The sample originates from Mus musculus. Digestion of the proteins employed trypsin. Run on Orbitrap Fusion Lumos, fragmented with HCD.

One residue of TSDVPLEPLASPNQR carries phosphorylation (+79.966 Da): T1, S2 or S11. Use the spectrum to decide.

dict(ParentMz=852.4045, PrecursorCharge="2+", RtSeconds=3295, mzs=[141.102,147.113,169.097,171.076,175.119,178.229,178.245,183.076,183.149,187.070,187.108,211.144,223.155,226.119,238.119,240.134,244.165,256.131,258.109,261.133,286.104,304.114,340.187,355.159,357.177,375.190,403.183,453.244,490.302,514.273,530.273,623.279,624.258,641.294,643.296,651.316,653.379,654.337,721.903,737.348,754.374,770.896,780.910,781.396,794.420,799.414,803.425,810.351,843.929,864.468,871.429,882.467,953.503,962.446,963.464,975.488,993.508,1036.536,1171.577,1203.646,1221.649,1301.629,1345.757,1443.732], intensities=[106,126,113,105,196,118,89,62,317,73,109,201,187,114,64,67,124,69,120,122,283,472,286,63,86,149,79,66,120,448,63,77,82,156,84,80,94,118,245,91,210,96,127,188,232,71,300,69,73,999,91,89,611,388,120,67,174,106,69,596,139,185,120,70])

With the modification on S11 there is a fit to b3 at 304.114, y8 at 962.446 and y11 at 1301.629; with it on S2 there is not. S11 accounts for b3 at 304.114, y8 at 962.446 and y11 at 1301.629, which T1 cannot do. Localized to S11: TSDVPLEPLAS(+79.97)PNQR.

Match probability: 0.99
Assigned peaks: {"171.076": "b2-H2O", "175.119": "y1", "183.149": "internal PL-CO", "211.144": "internal PL", "286.104": "b3-H2O", "304.114": "b3", "340.187": "internal PLE", "375.190": "a4", "403.183": "b4", "514.273": "y4", "651.316": "y11 2+", "654.337": "y6-H3PO4", "864.468": "y8-H3PO4", "962.446": "y8", "993.508": "y9-H3PO4", "1203.646": "y11-H3PO4", "1301.629": "y11"}